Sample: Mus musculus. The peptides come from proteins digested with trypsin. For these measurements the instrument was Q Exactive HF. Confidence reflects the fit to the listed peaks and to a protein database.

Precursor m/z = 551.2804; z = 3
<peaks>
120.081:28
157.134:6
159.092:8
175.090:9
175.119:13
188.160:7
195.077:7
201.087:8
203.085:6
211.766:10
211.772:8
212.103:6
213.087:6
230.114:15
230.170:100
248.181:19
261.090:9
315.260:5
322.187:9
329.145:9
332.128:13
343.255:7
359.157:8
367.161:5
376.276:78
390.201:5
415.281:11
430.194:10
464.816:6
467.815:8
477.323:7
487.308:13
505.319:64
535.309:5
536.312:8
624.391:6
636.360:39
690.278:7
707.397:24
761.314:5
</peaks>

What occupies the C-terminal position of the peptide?
Lysine [K].

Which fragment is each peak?
y1: 376.276
y2: 505.319
y3: 636.360
y4: 707.397
b2: 230.114
b3: 359.157
b4: 430.194
b6: 690.278
b7: 761.314
y2-H2O: 487.308
b2-H2O: 212.103
b2-NH3: 213.087
internal-AM-CO: 175.090
internal-EA: 201.087
internal-AM: 203.085
internal-ME: 261.090
internal-QEA: 329.145
internal-EAM: 332.128
cleaved tag: 230.170

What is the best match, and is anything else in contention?
1. TQEAMEAALAMEK[TMT6plex] (prob. 0.99)